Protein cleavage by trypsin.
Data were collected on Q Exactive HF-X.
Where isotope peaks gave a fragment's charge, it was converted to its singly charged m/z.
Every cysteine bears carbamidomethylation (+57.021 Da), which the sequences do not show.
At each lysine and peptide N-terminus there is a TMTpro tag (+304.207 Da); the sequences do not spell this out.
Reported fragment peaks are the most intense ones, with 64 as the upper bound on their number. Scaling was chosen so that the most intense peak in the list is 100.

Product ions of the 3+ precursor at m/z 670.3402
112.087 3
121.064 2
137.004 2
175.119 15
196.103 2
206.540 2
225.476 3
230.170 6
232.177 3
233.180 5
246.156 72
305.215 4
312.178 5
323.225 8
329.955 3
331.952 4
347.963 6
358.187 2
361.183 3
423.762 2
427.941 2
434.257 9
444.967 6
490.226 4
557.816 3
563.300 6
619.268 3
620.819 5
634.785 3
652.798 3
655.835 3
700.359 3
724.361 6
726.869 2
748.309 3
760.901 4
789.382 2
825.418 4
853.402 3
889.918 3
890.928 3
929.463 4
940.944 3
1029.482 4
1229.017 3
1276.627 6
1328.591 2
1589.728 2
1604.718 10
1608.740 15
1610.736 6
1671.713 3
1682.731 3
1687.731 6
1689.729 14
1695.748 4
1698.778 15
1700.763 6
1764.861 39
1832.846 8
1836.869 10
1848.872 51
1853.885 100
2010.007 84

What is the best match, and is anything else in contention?
EEHKEEEEDAR
Est. probability: 0.99
Other contenders: none found

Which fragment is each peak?
mz,ion
175.119,y1
246.156,y2
361.183,y3
490.226,y4
619.268,y5
748.309,y6
434.257,b1
563.300,b2
700.359,b3
112.087,Imm-R-NH3
305.215,intact tag

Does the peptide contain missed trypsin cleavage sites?
1, namely after K4.

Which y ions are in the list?
y1, y2, y3, y4, y5 and y6.